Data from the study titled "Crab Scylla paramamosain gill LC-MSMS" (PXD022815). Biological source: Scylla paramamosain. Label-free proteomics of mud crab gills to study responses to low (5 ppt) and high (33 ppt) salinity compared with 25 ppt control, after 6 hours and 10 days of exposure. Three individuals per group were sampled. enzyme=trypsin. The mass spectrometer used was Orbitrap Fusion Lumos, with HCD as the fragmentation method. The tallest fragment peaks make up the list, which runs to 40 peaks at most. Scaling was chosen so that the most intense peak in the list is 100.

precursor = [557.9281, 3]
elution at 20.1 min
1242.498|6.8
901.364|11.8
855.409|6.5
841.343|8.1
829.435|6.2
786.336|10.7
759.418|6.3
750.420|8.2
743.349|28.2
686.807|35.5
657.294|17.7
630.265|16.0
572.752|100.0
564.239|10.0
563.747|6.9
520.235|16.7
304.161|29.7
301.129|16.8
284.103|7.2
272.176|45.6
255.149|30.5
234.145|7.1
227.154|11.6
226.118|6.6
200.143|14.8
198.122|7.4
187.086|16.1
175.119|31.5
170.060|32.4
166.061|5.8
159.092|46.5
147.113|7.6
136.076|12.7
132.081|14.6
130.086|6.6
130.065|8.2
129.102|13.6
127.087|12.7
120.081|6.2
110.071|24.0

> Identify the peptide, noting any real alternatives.
1. WIIDSRDEHSEER | high, 99%

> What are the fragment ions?
Imm-H (110.071) | Imm-W (159.092) | y_1 (175.119) | a_2 (272.176) | y_2 (304.161) | y_4 (520.235) | y_9-H2O 2+ (563.747) | y_9-NH3 2+ (564.239) | y_9 2+ (572.752) | y_10 2+ (630.265) | y_5 (657.294) | y_11 2+ (686.807) | y_12 2+ (743.349) | y_6 (786.336) | y_7 (901.364) | y_10-NH3 (1242.498)

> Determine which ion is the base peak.
m/z 572.752 corresponds to y_9 2+, i.e. the last 9 residues (SRDEHSEER), charge 2+.

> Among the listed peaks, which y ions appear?
y1, y2, y4, y5, y6, y7, y9, y10, y11 and y12.